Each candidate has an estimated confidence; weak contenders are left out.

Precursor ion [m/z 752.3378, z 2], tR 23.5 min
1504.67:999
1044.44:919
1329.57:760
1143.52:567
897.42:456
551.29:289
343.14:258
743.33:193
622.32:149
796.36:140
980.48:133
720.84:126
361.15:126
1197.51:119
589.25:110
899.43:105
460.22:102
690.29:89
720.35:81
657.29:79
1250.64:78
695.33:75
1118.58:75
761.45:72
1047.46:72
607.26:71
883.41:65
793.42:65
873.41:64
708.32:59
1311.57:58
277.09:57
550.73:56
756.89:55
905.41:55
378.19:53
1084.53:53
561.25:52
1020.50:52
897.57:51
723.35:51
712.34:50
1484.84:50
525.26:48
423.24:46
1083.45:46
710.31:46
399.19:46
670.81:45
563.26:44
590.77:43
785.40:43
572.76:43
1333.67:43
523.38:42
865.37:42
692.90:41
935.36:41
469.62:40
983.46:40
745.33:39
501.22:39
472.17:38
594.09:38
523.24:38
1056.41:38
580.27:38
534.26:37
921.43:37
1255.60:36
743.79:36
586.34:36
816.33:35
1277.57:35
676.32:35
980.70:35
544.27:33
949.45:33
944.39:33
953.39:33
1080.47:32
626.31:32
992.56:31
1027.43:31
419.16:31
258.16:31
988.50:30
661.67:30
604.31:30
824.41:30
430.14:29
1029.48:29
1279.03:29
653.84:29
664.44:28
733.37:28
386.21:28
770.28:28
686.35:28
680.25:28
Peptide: SSWVM[Oxidation]TC[Propionamide]AFEQK
How sure: very likely, 90%
Mods: oxidation on M5 and propionamide on C7; Chemical formula: C65H98N16O21S2; Monoisotopic mass: 1502.6534 Da; Bond coverage: 6 of 11; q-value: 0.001; Observed mass: 1502.661 Da
Fragment assignments:
b3-H2O 343.14
b3 361.15
y3-H2O 386.21
b4 460.22
y4-NH3 534.26
y9-H2O++ 563.26
b5-H2O 589.25
y5-H2O 604.31
b5 607.26
y5 622.32
b6-H2O 690.29
prec-H2O++ 743.33
y6 796.36
y7 897.42
b8 953.39
y8-NH3 1027.43
y8 1044.44
y9 1143.52

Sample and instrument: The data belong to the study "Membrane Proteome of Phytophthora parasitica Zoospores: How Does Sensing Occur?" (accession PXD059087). In terms of species, the sample is from Phytophthora nicotianae. Digestion enzyme: trypsin. What were the spectra measured on? timsTOF Pro.